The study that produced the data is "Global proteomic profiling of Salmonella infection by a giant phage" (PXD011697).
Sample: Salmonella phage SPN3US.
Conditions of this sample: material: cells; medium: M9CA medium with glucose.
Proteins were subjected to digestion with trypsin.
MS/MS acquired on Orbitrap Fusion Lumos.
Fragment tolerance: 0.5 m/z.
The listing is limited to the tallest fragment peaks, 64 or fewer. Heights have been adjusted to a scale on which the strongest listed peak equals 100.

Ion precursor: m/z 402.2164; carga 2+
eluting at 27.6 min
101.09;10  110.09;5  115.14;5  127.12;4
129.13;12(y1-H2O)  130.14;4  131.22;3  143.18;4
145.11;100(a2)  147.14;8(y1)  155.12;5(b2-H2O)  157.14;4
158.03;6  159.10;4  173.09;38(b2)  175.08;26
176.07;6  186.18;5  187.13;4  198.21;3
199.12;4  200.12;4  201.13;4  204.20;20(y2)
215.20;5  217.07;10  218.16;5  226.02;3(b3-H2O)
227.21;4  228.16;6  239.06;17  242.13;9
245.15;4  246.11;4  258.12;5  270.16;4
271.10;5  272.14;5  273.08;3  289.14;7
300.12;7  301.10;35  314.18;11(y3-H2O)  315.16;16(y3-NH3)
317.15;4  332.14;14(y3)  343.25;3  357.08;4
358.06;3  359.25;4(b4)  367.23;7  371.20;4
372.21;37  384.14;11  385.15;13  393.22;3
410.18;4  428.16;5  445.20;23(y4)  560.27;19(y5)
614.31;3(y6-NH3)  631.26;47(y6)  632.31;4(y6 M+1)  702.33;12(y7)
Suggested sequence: TAADLQGK
Match probability: 0.99
Chemical formula: C33H58N10O13
Calculated mass: 802.4185 Da
Error: -0.3 ppm
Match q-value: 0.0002
Stretches of unproven order: none